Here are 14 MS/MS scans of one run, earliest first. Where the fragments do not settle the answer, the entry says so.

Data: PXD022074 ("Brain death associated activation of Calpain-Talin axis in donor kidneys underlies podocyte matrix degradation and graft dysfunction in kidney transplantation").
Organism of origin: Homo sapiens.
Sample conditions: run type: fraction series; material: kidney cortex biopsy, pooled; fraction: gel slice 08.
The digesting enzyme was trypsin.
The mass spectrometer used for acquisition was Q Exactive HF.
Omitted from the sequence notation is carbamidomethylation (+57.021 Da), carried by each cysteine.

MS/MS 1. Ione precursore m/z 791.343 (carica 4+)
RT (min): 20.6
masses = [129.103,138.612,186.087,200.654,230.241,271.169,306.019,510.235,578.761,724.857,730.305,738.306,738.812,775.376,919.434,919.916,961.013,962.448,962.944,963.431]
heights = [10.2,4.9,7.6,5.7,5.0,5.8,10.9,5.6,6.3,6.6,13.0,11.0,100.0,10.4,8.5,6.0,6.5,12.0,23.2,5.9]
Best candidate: ANSEHN[Deamidated]GPMDGQSGTETKSDSTKDSSQHTK (prob. 45%) / ANSEHNGPMDGQSGTETKSDSTKDSSQHTK with an M+1 precursor (prob. 5%)
The 1 Da shift has two readings: isotope or deamidation.
Neutral mass: 3161.343 Da
Peak identities, assuming the first: 724.857 is y13(2+), 775.376 is y14(2+), 962.448 is y18(2+), 186.087 is b2, 129.103 is y1-18, 962.944 is y18(2+)+i

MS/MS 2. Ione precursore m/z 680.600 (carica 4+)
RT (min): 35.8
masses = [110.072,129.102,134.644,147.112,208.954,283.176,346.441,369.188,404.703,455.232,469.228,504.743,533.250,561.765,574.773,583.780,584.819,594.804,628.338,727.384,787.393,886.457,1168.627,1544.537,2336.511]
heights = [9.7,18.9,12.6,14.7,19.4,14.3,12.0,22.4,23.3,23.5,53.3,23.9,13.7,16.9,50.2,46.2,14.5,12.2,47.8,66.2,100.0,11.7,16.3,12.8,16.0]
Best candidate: HRELSGGAEAGTVPTSPGKVPEDSLAR with an M+1 precursor (prob. 90%)
PTMs: none | Neutral mass: 2718.371 Da (M+1 peak) | Order not fixed by the main ion series: H1-G7, P14-T15, P17-K19, P21-R27
Peak identities: 787.393 is y7, 886.457 is y8, 1168.627 is y11, 584.819 is y11(2+), 628.338 is y12(2+), 727.384 is y14(2+), 369.188 is b7(2+), 404.703 is b8(2+), 469.228 is b9(2+), 504.743 is b10(2+), 533.250 is b11(2+), 583.780 is b12(2+), 574.773 is b12-18(2+), 283.176 is internal PGK, 110.072 is imm H

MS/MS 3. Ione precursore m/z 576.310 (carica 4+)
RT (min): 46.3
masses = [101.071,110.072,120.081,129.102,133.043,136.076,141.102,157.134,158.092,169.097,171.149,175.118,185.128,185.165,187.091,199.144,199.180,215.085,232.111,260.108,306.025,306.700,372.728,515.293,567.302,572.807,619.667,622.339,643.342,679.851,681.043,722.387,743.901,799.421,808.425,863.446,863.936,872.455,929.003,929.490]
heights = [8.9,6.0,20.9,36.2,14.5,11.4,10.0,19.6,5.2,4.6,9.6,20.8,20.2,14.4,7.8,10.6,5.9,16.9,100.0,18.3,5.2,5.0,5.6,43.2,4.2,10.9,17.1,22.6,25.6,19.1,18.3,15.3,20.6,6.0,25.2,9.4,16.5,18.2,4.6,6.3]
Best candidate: CVIALQEKDVDGLDRTAGAIR with an M+2 precursor (prob. 99%)
PTMs: only the fixed ones | Neutral mass: 2301.211 Da (M+2 peak) | Order not fixed by the main ion series: C1-V2, G12-D14, R15-I20
Peak identities: 175.118 is y1, 372.728 is y7(2+), 515.293 is y10(2+), 572.807 is y11(2+), 622.339 is y12(2+), 679.851 is y13(2+), 743.901 is y14(2+), 808.425 is y15(2+), 872.455 is y16(2+), 929.003 is y17(2+), 619.667 is y17(3+), 643.342 is y18(3+), 681.043 is y19(3+), 260.108 is b2, 158.092 is y1-17, 799.421 is y15-18(2+), 863.446 is y16-18(2+), 863.936 is y16-17(2+), 133.043 is a1, 232.111 is a2, 157.134 is internal IA-28, 185.128 is internal IA, 101.071 is imm Q

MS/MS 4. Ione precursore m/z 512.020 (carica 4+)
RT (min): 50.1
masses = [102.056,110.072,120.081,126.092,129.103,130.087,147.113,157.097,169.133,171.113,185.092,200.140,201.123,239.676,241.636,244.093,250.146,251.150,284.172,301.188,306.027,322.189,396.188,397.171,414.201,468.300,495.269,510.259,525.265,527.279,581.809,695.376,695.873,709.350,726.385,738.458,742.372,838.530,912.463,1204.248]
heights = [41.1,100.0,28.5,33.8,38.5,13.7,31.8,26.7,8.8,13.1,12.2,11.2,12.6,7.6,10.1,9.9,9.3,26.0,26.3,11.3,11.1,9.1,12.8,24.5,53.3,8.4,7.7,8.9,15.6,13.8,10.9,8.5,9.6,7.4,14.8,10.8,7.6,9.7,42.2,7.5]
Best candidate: [Acetyl]-KQDIENILHWNVTQHK (prob. 90%)
PTMs: acetylation on the N-terminus | Neutral mass: 2044.051 Da | Order not fixed by the main ion series: Q2-D3, N6-I7, N11-Q14
Peak identities: 147.113 is y1, 284.172 is y2, 726.385 is y6, 912.463 is y7, 525.265 is y8(2+), 581.809 is y9(2+), 695.376 is y11(2+), 171.113 is b1, 414.201 is b3, 527.279 is b4, 129.103 is y1-18, 130.087 is y1-17, 495.269 is y4-18, 709.350 is y6-17, 396.188 is b3-18, 397.171 is b3-17, 510.259 is b4-17, 201.123 is internal VT, 244.093 is internal QD, 251.150 is internal LH, 102.056 is imm E, 110.072 is imm H, 695.873 is y11(2+)+i

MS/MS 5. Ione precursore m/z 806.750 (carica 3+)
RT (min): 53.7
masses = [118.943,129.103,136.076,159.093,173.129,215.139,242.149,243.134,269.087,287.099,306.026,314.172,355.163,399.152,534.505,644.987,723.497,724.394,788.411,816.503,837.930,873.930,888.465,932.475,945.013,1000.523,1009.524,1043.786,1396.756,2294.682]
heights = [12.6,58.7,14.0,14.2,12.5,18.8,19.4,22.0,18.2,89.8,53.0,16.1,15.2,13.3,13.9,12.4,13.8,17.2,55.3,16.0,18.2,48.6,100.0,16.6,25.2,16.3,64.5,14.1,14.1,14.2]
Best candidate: DGNIEITVGSDMKNQIEQLGKK with an M+1 precursor (prob. 90%)
PTMs: none | Neutral mass: 2417.228 Da (M+1 peak) | Order not fixed by the main ion series: D1-N3, G9-K22
Peak identities: 788.411 is y14(2+), 837.930 is y15(2+), 888.465 is y16(2+), 945.013 is y17(2+), 1009.524 is y18(2+), 287.099 is b3, 129.103 is y1-18, 1000.523 is y18-18(2+), 269.087 is b3-18, 215.139 is internal IT, 242.149 is internal QI, 243.134 is internal IE

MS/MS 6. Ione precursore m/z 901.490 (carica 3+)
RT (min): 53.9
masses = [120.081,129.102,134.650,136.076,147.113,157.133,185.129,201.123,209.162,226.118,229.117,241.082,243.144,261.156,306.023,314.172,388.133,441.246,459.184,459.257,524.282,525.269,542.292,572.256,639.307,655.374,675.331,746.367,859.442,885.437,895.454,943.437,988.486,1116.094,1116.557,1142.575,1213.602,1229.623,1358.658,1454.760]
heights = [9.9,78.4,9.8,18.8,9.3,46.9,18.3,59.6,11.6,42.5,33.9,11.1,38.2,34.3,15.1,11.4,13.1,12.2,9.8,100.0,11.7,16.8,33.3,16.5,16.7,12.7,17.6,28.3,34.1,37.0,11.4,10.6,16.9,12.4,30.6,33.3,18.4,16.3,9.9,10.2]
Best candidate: DINKALYVSDKLQAGTVFVNTYNK with an M+1 precursor (prob. 99%)
PTMs: none | Neutral mass: 2701.448 Da (M+1 peak) | Order not fixed by the main ion series: D1-I2, N3-K4, Y7-V8, S9-K11, L12-Q13, G15-V17, F18-V19, T21-Y22
Peak identities: 147.113 is y1, 261.156 is y2, 525.269 is y4, 639.307 is y5, 885.437 is y7, 1142.575 is y10, 1213.602 is y11, 1454.760 is y13, 1116.094 is y20(2+), 229.117 is b2, 542.292 is b5, 655.374 is b6, 459.257 is b8(2+), 129.102 is y1-18, 243.144 is y2-18, 524.282 is b5-18, 201.123 is a2, 895.454 is precursor-17(3+), 157.133 is internal AL-28, 185.129 is internal AL, 120.081 is imm F, 136.076 is imm Y

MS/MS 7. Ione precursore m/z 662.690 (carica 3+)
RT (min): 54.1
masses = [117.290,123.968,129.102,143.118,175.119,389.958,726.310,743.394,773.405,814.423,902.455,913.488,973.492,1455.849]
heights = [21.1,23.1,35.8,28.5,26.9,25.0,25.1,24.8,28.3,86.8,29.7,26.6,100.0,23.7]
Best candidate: TLKAEEAAVVAEQEDLLR with an M+1 precursor (prob. 90%)
PTMs: none | Neutral mass: 1985.048 Da (M+1 peak) | Order not fixed by the main ion series: T1-A7, Q13-L17
Peak identities: 175.119 is y1, 773.405 is y6, 902.455 is y7, 973.492 is y8, 743.394 is b7, 814.423 is b8, 913.488 is b9

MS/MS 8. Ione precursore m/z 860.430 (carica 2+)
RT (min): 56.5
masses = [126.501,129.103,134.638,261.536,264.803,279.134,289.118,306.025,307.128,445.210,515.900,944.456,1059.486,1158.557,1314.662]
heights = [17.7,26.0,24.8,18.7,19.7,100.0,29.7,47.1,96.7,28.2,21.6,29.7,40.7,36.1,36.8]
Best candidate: KSESEVHFDVETAIK with an M+1 precursor (prob. 60%)
Neutral mass: 1718.845 Da (M+1 peak)
Peak identities: 944.456 is b8, 1059.486 is b9, 1158.557 is b10, 129.103 is y1-18

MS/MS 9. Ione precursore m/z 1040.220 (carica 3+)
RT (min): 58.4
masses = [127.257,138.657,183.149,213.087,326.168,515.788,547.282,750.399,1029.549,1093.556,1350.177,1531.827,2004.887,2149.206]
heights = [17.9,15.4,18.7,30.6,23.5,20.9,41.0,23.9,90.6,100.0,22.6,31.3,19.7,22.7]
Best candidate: KADIINVVN[Deamidated]GPITYSPDILPM[Oxidation]VGPHQGVR with an M+1 precursor (prob. 40%) / KADIIN[Deamidated]VVNGPITYSPDILPM[Oxidation]VGPHQGVR with an M+1 precursor (prob. 10%) / KADIINVVNGPITYSPDILPM[Oxidation]VGPHQGVR with an M+2 precursor (prob. 5%)
The 1 Da shift has two readings: isotope or deamidation.
Neutral mass: 3117.638 Da (M+1 peak)
Peak identities, assuming the first: 750.399 is y7, 1093.556 is y10, 547.282 is y10(2+), 1531.827 is y14, 213.087 is internal PD, 326.168 is internal PDI

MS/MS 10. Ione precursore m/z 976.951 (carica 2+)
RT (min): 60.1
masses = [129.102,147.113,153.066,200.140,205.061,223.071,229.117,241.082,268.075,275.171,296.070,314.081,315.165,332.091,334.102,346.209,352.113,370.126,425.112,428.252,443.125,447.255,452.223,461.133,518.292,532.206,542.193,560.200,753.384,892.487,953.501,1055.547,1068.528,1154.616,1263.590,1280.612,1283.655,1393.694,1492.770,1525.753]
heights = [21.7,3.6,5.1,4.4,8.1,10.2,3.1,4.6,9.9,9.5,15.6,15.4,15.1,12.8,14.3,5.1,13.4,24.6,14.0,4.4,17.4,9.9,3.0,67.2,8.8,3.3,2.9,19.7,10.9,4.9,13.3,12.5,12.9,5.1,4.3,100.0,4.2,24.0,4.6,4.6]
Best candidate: [Acetyl]-ECEVLPDDTVSTLYNR (prob. 90%)
PTMs: acetylation on the N-terminus | Neutral mass: 1951.887 Da | Order not fixed by the main ion series: E1-C2, P6-D7, T9-V10, S11-L13, Y14-R16
Peak identities: 452.223 is y3, 753.384 is y6, 953.501 is y8, 1068.528 is y9, 1280.612 is y11, 1393.694 is y12, 1492.770 is y13, 332.091 is b2, 461.133 is b3, 560.200 is b4, 1263.590 is y11-17, 314.081 is b2-18, 443.125 is b3-18, 542.193 is b4-18, 532.206 is a4, 229.117 is internal EV

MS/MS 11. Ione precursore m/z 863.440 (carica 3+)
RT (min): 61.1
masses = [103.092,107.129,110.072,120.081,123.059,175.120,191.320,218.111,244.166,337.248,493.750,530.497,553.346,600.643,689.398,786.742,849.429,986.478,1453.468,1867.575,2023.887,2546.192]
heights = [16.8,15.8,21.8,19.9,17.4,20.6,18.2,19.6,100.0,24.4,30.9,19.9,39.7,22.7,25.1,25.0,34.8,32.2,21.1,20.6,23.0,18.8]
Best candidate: NDLASRNPTFMGLALHCIASVGSR with an M+1 precursor (prob. 55%)
Neutral mass: 2587.298 Da (M+1 peak)
Peak identities: 175.120 is y1, 689.398 is y7, 849.429 is y8, 493.750 is y9(2+), 110.072 is imm H, 120.081 is imm F

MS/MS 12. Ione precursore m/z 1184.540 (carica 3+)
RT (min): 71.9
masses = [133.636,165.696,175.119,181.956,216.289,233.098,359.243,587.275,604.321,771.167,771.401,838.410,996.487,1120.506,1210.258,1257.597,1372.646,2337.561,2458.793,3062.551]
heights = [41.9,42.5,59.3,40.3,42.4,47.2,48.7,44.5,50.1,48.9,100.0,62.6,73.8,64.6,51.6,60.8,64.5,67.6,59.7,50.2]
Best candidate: REDSVALYDAIM[Oxidation]N[Deamidated]AGQEEGIDNFGTYAMNALR (prob. 45%) / REDSVALYDAIM[Oxidation]NAGQEEGIDNFGTYAMNALR with an M+1 precursor (prob. 35%) / REDSVALYDAIM[Oxidation]NAGQ[Deamidated]EEGIDNFGTYAMNALR (prob. 10%)
The 1 Da shift has two readings: isotope or deamidation.
Neutral mass: 3550.598 Da
Peak identities, assuming the first: 175.119 is y1, 359.243 is y3, 604.321 is y5, 838.410 is y7, 996.487 is y9, 1257.597 is y11, 1372.646 is y12, 587.275 is b5, 771.401 is b7, 1120.506 is b10

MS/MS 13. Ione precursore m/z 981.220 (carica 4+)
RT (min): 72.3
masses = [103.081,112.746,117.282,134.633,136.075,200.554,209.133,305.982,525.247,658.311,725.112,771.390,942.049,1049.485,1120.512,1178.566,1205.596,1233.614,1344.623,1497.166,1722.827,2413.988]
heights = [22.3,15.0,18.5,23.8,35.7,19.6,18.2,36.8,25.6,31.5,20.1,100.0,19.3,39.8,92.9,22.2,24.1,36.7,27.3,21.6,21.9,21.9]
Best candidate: REDSVALYDAIMNAGQEEGIDNFGTYAM[Oxidation]NALRLEK with an M+1 precursor (prob. 35%) / REDSVALYDAIM[Oxidation]NAGQEEGIDNFGTYAMNALRLEK with an M+1 precursor (prob. 25%)
Localization is not certain.
Neutral mass: 3920.851 Da (M+1 peak)
Peak identities, assuming the first: 1344.623 is y24(2+), 658.311 is b6, 771.390 is b7, 1049.485 is b9, 525.247 is b9(2+), 1120.512 is b10, 1233.614 is b11, 136.075 is imm Y

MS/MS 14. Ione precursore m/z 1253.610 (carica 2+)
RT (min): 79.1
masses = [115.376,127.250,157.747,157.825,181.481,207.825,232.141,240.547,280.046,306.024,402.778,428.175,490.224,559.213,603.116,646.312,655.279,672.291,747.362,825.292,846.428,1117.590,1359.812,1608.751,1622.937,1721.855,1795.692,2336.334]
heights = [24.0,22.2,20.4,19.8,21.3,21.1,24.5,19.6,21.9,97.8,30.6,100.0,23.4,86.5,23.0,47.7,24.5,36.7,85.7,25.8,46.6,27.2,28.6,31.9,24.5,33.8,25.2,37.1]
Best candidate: [Acetyl]-QAADMILLDDNFASIVTGVEEGR (prob. 90%)
PTMs: acetylation on the N-terminus | Neutral mass: 2505.205 Da | Order not fixed by the main ion series: Q1-D4, D9-F12, A13-I15, G18-V19, G22-R23
Peak identities: 232.141 is y2, 490.224 is y4, 646.312 is y6, 747.362 is y7, 846.428 is y8, 1117.590 is y11, 1608.751 is y15, 1721.855 is y16, 428.175 is b4, 559.213 is b5, 672.291 is b6, 655.279 is b6-17